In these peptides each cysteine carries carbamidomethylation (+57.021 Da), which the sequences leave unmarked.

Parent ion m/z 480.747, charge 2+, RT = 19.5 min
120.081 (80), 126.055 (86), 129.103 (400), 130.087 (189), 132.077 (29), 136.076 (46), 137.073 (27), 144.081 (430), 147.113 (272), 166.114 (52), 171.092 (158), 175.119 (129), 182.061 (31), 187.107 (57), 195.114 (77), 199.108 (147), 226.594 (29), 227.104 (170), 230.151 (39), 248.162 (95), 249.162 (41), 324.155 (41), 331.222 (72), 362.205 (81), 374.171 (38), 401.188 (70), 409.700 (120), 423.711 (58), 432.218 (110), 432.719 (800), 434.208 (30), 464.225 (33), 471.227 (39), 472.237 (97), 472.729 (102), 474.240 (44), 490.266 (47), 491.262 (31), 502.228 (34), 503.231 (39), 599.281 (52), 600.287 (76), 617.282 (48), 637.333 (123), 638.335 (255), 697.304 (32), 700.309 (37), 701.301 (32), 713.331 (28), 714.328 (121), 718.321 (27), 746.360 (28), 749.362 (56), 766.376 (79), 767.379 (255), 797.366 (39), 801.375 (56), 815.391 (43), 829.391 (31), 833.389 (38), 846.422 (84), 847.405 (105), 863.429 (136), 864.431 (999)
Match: PPEFQNTK, 99%
Calculated mass: 959.4712 Da; Share of listed intensity explained: 27%; Cleavages seen: 7 of 7; Protein's organism: Arabidopsis thaliana; Neutral mass: 959.479 Da
Peak assignments:
mz,ion
120.081,F immonium
129.103,y1-H2O
130.087,y1-NH3
147.113,y1
195.114,b2
230.151,y2-H2O
248.162,y2
324.155,b3
362.205,y3
374.171,int. PEF
432.218,y7^2
471.227,b4
490.266,y4
502.228,int. PEFQ
599.281,b5
637.333,y5
713.331,b6
766.376,y6
863.429,y7

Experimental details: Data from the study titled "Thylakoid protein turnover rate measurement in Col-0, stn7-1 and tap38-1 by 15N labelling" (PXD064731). The sample originates from Arabidopsis thaliana. The sample: strain: Col-0; genotype: wild type; treatment: 15N metabolic labelling. Proteolytic enzyme: trypsin. Acquisition details: instrument Orbitrap Exploris 240, fragmentation HCD.